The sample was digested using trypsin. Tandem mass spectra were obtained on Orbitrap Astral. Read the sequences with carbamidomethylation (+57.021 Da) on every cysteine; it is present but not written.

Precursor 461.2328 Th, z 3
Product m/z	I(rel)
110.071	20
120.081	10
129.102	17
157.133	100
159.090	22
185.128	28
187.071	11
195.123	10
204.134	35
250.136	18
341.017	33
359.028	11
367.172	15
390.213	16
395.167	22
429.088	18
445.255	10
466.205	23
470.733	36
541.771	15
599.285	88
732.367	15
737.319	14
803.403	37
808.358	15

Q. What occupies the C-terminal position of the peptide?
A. Lysine (K)

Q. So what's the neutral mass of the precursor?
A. Applying (m/z − 1.00728) × 3 yields 1380.677 Da.

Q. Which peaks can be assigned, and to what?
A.
* 204.134 = y2
* 390.213 = y3
* 732.367 = y7
* 803.403 = y8
* 470.733 = y9^2
* 541.771 = y11^2
* 599.285 = y12^2
* 185.128 = b2
* 129.102 = y1-H2O
* 157.133 = a2
* 187.071 = int DA
* 395.167 = int DAAH
* 110.071 = immonium H
* 159.090 = immonium W

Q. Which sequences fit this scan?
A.
- ALDAAHAAAEAWGK - very high, 99%